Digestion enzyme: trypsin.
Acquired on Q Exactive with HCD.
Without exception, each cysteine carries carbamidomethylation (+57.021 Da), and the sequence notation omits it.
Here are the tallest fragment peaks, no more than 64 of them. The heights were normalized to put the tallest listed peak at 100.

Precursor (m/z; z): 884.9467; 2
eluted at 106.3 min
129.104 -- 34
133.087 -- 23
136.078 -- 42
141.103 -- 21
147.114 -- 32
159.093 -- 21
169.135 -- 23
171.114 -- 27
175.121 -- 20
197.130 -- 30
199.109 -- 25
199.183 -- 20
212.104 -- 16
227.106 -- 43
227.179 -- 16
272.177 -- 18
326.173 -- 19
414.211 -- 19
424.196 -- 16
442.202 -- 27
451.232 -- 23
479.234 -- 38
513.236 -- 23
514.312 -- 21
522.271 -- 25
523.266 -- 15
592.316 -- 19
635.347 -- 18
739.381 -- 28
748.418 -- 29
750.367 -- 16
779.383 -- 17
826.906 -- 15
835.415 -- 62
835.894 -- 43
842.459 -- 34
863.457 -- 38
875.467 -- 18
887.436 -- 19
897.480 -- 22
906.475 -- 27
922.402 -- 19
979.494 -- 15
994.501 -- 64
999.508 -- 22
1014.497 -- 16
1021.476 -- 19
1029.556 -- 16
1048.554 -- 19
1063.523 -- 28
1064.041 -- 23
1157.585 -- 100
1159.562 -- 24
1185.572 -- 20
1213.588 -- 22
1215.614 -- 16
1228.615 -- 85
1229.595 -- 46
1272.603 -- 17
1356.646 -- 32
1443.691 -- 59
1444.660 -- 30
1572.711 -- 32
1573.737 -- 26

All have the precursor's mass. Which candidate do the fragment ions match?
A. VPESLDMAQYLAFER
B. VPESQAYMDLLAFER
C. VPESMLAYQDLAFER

VPESQAYMDLLAFER, option B. Totals of matched b and y ions: 9 for A, 13 for B and 10 for C.

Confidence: 99%
Matched peaks: 175.121 [y1], 451.232 [y3], 522.271 [y4], 635.347 [y5], 863.457 [y7], 994.501 [y8], 1157.585 [y9], 1228.615 [y10], 1356.646 [y11], 1443.691 [y12], 1572.711 [y13], 197.130 [b2], 326.173 [b3], 1229.595 [b11-H2O], 169.135 [a2], 513.236 [int PESQA], 136.078 [imm. Y]